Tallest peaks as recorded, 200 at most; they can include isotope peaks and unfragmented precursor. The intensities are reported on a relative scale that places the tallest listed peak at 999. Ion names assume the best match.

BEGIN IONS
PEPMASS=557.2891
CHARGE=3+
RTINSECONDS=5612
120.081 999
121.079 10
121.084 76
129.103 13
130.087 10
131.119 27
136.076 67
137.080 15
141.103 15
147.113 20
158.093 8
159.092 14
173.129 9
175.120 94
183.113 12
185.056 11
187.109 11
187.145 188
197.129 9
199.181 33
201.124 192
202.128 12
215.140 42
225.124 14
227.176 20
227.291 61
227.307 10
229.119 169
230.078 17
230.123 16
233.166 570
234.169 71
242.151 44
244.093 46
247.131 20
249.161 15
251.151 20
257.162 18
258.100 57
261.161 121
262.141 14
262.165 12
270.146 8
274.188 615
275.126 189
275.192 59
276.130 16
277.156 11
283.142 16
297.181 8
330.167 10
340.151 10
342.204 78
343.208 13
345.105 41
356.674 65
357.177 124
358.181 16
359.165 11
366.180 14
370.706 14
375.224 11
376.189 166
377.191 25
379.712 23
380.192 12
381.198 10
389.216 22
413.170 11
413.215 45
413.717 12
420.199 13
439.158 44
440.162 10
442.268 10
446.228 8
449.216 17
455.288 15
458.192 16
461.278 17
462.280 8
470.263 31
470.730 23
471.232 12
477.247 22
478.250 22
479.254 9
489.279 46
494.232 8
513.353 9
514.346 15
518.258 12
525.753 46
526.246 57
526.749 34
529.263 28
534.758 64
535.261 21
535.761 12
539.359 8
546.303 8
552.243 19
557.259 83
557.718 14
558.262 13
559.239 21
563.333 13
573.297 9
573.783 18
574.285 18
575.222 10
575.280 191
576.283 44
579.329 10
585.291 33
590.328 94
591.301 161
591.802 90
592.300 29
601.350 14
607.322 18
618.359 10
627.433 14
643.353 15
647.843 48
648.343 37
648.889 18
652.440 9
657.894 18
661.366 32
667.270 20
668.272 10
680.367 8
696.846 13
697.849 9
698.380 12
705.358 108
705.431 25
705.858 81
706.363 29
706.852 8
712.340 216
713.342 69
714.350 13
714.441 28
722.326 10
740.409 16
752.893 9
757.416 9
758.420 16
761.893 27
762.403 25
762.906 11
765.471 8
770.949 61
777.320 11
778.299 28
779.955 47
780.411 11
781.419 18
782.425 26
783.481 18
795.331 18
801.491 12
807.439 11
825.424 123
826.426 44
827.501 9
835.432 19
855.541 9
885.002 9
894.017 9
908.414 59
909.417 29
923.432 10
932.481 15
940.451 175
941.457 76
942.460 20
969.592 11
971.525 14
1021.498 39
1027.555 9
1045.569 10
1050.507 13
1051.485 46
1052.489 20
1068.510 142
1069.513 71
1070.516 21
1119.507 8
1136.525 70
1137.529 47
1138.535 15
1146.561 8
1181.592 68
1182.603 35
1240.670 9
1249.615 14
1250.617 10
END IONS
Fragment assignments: F immonium at 120.081, F immonium iso1 at 121.084, y1-NH3 at 158.093, y1 at 175.120, internal IL-CO at 199.181, internal LD-CO at 201.124, internal LD-CO iso1 at 202.128, internal IL at 227.176, internal LD at 229.119, internal LD iso1 at 230.123, a2 at 233.166, a2 iso1 at 234.169, internal LQ at 242.151, internal QD at 244.093, internal LH at 251.151, y2-NH3 at 257.162, b2 at 261.161, b2 iso1 at 262.165, y2 at 274.188, y2 iso1 at 275.192, internal LDI at 342.204, internal LDI iso1 at 343.208, y6++ at 356.674, internal LQD at 357.177, internal LQD iso1 at 358.181, internal DLH at 366.180, b3 at 376.189, b3 iso1 at 377.191, y3 at 389.216, y7++ at 413.215, y7++ iso1 at 413.717, internal HGED at 439.158, internal HGED iso1 at 440.162, internal LDIL at 455.288, internal DILQ at 470.263, y8++ at 470.730, y8++ iso1 at 471.232, y4 at 518.258, y9-H2O++ at 525.753, y9-NH3++ at 526.246, y9-NH3++ iso1 at 526.749, y9++ at 534.758, y9++ iso1 at 535.261, y9++ iso2 at 535.761, y5 at 575.280, y5 iso1 at 576.283, y10++ at 591.301, y10++ iso1 at 591.802, y10++ iso2 at 592.300, y11++ at 647.843, y11++ iso1 at 648.343, y12-NH3++ at 696.846, y12++ at 705.358, y12++ iso1 at 705.858, y12++ iso2 at 706.363, y6 at 712.340, y6 iso1 at 713.342, y6 iso2 at 714.350, y13-H2O++ at 752.893, y13++ at 761.893, y7 at 825.424, y7 iso1 at 826.426, precursor++ at 835.432, y8-NH3 at 923.432, y8 at 940.451, y8 iso1 at 941.457, y8 iso2 at 942.460, y9-H2O at 1050.507, y9-NH3 at 1051.485, y9-NH3 iso1 at 1052.489, y9 at 1068.510, y9 iso1 at 1069.513, y9 iso2 at 1070.516, y10 at 1181.592, y10 iso1 at 1182.603
What it could be:
1. FLDILQDLHGEDVR [0.99]
Mods: none; Chemical formula: C74H116N20O24; Error: -1.0 ppm; Backbone bonds with an ion: 13 of 13; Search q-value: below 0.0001; Order taken from the database: none

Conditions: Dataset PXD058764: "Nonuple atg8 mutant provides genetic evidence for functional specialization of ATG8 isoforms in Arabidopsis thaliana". Organism: Arabidopsis thaliana. Sample conditions: strain: Col-0; material: seedlings, 7-day-old; extract: streptavidin pull-down of biotinylated proteins, on-bead trypsin digest. Enzyme used for proteolysis: trypsin. Acquisition: HCD on Orbitrap Exploris 480.